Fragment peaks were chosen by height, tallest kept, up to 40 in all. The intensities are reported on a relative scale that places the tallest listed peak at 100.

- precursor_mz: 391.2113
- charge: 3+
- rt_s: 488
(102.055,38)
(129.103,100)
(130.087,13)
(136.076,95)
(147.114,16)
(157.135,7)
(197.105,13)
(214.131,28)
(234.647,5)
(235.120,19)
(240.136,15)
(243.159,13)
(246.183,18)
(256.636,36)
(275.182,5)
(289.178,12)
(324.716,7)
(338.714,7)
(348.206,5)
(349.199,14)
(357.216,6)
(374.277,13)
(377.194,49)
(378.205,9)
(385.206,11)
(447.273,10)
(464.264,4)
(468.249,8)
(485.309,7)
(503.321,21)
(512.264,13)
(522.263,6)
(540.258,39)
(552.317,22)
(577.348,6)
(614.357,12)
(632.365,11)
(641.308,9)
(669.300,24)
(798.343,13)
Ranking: {"GRYYEEKVK": "99%"}
Mods: none
Monoisotopic mass: 1170.6033 Da
Precursor error: +7.5 ppm
Bonds covered: 7 of 8
Measured neutral mass: 1170.612 Da
Order not fixed by the main ion series: G1-R2
Labelled peaks: y1-H2O (129.103); immonium Y (136.076); b3 (377.194); b4 (540.258); immonium E (102.055); b2 (214.131); b5 (669.300); y4 (503.321); y2 (246.183); y1 (147.114); a3 (349.199); y3 (374.277); y4-H2O++ (243.159); b2-NH3 (197.105); y1-NH3 (130.087); a4 (512.264); b6 (798.343); y5-H2O (614.357); y5 (632.365); prec-H2O+++ (385.206); a5 (641.308); y4-H2O (485.309); int. EKV (357.216)

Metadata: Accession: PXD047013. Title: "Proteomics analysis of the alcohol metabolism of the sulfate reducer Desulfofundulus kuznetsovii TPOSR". The sample derives from Desulfofundulus sp. TPOSR. Digested with trypsin. Spectra from Orbitrap Exploris 480, fragmentation method HCD.